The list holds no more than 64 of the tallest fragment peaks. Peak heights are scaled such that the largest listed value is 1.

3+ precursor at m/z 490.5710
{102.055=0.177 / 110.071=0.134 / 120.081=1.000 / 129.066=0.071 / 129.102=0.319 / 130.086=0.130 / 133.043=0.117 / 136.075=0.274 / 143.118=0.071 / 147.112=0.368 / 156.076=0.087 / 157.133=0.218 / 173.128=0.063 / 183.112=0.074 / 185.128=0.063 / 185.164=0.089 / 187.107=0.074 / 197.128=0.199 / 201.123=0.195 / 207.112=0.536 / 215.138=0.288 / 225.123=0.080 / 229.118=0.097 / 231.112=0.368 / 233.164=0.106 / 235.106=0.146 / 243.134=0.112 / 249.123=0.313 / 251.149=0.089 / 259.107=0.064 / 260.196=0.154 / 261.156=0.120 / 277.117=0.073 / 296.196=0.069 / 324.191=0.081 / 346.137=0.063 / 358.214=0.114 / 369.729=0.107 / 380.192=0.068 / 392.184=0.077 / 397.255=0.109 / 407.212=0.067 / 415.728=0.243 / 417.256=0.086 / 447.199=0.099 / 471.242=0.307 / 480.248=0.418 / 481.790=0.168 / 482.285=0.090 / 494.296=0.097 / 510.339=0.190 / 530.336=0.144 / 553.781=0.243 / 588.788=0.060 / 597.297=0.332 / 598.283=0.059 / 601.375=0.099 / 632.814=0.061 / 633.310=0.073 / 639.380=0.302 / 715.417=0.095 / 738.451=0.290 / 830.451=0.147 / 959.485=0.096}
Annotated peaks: a1 at 102.055, F immonium at 120.081, y1-18 at 129.102, y1-17 at 130.086, y1 at 147.112, int. AI-28 at 157.133, int. AI at 185.128, y2-17 at 187.107, int. FS-28 at 207.112, int. FS at 235.106, a2 at 249.123, b2-18 at 259.107, y3 at 261.156, b2 at 277.117, b3-18 at 346.137, y7^2+ at 358.214, y8-17^2+ at 407.212, y8^2+ at 415.728, y4 at 417.256, y9-18^2+ at 471.242, y9^2+ at 480.248, y5 at 530.336, y10^2+ at 553.781, y11-17^2+ at 588.788, y11^2+ at 597.297, y6 at 601.375, y7 at 715.417, y8 at 830.451, y9 at 959.485
Match: EFSFEDNAIRGGK, probability 0.99
Mods: none
Calculated monoisotopic mass: 1468.6947 Da
Precursor mass error: -2.4 ppm
Bond coverage: 10 of 12
Source protein: Chromodomain-helicase-DNA-binding protein 4 (CHD4, Q14839)
Location: 820-832

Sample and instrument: The specimen is from Homo sapiens. Conditions of this sample: material: colorectal tissue, microdissected cells (FFPE); clinical group: normal mucosa. The experiment used HCD for fragmentation.